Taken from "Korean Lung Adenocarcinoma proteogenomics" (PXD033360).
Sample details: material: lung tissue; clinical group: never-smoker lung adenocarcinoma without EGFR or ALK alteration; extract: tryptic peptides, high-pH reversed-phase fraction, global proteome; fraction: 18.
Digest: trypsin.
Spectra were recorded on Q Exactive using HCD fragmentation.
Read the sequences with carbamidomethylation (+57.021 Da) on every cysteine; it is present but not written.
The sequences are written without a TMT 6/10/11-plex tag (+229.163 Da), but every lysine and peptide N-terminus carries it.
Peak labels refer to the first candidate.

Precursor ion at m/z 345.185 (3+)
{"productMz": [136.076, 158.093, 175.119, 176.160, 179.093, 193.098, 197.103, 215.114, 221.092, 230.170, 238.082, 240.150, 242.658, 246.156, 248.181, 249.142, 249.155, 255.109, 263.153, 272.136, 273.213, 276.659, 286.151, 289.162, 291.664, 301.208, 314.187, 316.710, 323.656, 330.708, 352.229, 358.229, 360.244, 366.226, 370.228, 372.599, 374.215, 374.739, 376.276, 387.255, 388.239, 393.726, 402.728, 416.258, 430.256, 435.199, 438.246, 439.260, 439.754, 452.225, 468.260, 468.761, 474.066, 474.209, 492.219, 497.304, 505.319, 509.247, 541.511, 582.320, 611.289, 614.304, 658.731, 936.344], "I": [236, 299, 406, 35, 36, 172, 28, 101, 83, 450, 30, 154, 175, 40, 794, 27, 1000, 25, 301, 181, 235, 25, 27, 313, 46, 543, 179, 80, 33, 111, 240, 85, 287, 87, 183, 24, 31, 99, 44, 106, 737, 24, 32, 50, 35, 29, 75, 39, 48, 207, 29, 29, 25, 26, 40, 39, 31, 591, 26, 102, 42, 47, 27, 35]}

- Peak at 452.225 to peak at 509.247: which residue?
  The gap is 57.022, which matches glycine (G), residue mass 57.021.

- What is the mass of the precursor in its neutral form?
  1032.533 Da. Working: subtract the proton mass 1.00728 from the m/z, then multiply by 3.

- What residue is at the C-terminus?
  Arginine [R].

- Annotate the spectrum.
  175.119 is y1 +R, 289.162 is y3 +GG, 452.225 is y4 +Y, 509.247 is y5 +G, 323.656 is y6(2+) +H, 301.208 is b1 +A, 388.239 is b2 +S, 263.153 is b3(2+) +H, 582.320 is b4 +G, 291.664 is b4(2+), 158.093 is y1-NH3, 215.114 is y2-NH3, 272.136 is y3-NH3, 435.199 is y4-NH3, 492.219 is y5-NH3, 370.228 is b2-H2O, 273.213 is a1, 360.244 is a2, 497.304 is a3, 193.098 is internal GY-CO, 221.092 is internal GY, 136.076 is Y immonium, 230.170 is intact tag

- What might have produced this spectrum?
  ASHGYGGR
How sure: 99%

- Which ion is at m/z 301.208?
  Assignment for m/z 301.208: b1, i.e. the first residue (A), charge 1+.

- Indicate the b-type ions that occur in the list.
  b1, b2, b3 and b4.

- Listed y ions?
  y1, y3, y4, y5 and y6.